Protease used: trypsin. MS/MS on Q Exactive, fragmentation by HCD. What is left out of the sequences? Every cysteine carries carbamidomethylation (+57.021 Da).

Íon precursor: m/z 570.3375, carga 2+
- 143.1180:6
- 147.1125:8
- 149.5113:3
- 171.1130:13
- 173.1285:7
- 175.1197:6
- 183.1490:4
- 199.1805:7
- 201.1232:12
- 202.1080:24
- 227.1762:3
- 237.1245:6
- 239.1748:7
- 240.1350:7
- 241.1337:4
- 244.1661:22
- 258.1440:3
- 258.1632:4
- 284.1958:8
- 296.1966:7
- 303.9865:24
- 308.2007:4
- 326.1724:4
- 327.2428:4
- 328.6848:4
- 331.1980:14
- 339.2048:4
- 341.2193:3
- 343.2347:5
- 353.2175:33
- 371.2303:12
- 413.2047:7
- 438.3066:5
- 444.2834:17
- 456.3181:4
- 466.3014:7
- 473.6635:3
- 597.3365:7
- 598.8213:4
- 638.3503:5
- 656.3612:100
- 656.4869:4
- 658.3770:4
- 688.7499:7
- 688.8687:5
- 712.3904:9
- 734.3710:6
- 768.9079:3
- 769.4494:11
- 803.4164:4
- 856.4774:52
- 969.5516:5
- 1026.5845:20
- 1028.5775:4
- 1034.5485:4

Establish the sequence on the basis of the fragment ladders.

In neutral form, the 2+ precursor at m/z 570.3375 has a mass of 1138.660 Da.

Start at 19.018 (water plus a proton) and follow the y series from the C-terminus:
y1 147.1125: +128.0947 = K
y2 244.1661: +97.0536 = P
y3 331.1980: +87.0319 = S
y4 444.2834: +113.0854 = L/I
y6 656.3612: +212.0778 = a gap consistent with D + P
y7 769.4494: +113.0882 = L/I
y8 856.4774: +87.0280 = S
y10 1026.5845: +170.1071 = a gap consistent with A + V, or G + L/I
The gap from the last y ion to the whole peptide (MH+) is 113.08, which corresponds to L/I

b series, N-terminal residue first, counted from a proton (1.007):
b2 171.1130: +170.1057 = a gap consistent with A + V, or G + L/I
b3 284.1958: +113.0828 = L/I
b4 371.2303: +87.0345 = S

Across the two ladders, b 171.1130 to the complement of y 1026.5845: 57.02 = G

Sequence with mass gaps: LGLSL(212.0778 Da)LSPK. L is written for L/I.

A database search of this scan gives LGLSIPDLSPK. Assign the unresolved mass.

- PD: calculated 212.080, observed 212.0778
The peptide's calculated mass is 1138.660 Da.

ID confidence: 0.99
Fragment matches: 147.1125 (y1 +K); 244.1661 (y2 +P); 331.1980 (y3 +S); 444.2834 (y4 +L); 656.3612 (y6 +PD); 328.6848 (y6²⁺); 769.4494 (y7 +I); 856.4774 (y8 +S); 1026.5845 (y10 +GL); 171.1130 (b2 +LG); 284.1958 (b3 +L); 371.2303 (b4 +S); 638.3503 (y6-H2O); 353.2175 (b4-H2O); 466.3014 (b5-H2O); 143.1180 (a2); 343.2347 (a4); 173.1285 (internal LS-CO); 201.1232 (internal LS); 240.1350 (internal GLS-H2O); 258.1440 (internal GLS); 326.1724 (internal IPD); 413.2047 (internal SIPD)